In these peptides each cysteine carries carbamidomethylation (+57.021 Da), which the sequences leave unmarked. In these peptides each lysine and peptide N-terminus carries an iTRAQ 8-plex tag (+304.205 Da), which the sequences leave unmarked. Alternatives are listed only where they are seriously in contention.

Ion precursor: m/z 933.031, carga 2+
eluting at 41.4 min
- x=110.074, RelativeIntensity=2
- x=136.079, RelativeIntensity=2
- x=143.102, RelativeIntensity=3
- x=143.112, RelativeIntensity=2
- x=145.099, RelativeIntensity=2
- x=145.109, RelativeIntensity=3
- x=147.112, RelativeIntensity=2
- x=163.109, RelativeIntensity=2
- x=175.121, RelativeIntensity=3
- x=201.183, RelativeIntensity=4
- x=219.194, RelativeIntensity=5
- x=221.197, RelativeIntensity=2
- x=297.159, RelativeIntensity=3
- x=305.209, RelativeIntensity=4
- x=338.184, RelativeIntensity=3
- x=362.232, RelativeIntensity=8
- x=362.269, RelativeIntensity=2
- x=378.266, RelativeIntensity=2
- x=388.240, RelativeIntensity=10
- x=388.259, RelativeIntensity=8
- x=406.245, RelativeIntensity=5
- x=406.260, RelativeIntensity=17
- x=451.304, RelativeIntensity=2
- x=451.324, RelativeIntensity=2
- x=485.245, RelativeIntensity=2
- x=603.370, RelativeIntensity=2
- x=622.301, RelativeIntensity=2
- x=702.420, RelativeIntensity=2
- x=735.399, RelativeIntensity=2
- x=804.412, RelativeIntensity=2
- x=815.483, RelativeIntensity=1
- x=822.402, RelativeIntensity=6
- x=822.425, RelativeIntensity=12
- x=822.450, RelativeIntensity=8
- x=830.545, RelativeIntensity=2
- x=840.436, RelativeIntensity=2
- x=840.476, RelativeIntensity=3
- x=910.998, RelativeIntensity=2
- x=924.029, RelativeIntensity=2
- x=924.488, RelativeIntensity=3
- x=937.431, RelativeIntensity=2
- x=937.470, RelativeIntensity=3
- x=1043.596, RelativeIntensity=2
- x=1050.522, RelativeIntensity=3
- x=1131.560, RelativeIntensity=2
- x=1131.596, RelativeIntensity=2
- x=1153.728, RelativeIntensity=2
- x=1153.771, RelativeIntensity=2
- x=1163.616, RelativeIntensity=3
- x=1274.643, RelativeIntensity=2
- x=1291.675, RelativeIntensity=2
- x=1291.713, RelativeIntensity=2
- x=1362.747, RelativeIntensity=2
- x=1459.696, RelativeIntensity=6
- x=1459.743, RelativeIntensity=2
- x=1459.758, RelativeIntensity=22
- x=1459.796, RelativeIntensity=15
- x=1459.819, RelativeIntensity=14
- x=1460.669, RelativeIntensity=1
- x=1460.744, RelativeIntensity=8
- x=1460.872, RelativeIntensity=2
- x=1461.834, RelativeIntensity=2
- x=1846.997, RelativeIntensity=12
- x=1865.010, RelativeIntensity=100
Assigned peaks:
- 175.121: y1
- 338.184: y2
- 485.245: y3
- 622.301: y4
- 735.399: y5
- 822.425: y6
- 937.470: y7
- 1050.522: y8
- 1163.616: y9
- 1291.675: y10
- 1459.758: y12
- 406.260: b1
- 702.420: b4
- 815.483: b5
- 1043.596: b7
- 804.412: y6-H2O
- 1274.643: y10-NH3
- 1362.747: b10-H2O
- 378.266: a1
- 924.488: p-NH3 2+
- 1865.010: p
- 110.074: immonium H
- 305.209: intact tag
Top candidate: TPAQLLDSLHFYR
Confidence in the match: almost certain
Competing matches: n/a
Formula: C79[13C]7H133N22[15N]O23
Theoretical neutral mass: 1864.0150 Da
Explained intensity: 54%
Cleavages seen: 11 of 12
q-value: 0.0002

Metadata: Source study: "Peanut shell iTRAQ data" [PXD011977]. The sample was obtained from Arachis hypogaea. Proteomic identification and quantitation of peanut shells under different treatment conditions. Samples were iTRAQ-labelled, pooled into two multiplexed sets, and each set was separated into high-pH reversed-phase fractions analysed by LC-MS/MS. Recorded for this sample: run type: fraction series; material: shell; extract: high-pH reversed-phase peptide fraction; itraq channels: mixed treatment conditions. The protease used was trypsin. The peptides were measured on TripleTOF 5600.